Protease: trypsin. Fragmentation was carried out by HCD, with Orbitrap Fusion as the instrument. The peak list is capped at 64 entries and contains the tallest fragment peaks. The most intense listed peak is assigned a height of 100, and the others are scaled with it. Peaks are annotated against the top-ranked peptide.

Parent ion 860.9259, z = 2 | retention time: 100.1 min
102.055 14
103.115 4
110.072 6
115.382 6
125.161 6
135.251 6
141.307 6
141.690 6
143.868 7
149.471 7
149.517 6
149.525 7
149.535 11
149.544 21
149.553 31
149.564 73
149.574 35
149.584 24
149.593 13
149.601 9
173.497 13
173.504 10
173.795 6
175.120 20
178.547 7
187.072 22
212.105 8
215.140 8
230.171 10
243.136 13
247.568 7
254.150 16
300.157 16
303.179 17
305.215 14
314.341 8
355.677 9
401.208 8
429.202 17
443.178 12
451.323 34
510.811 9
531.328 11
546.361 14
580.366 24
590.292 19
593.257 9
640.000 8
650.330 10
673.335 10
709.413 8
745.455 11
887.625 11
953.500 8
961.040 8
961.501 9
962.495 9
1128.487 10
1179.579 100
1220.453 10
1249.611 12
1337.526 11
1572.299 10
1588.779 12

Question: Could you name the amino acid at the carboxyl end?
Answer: K, that is, lysine.

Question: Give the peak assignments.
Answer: 102.055 a1; 187.072 b2; 300.157 b3; 305.215 tag ion; 401.208 a4; 429.202 b4; 451.323 y1; 580.366 y2; 590.292 y7++; 709.413 y3; 1179.579 y7

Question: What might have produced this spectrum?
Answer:
- EGLELPEDEEEK[+304.2071] | confident, 99%

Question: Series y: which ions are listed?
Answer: y1, y2, y3 and y7.

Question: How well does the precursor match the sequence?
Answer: The calculated m/z equals 860.9260; accordingly, the error equals -0.2 ppm.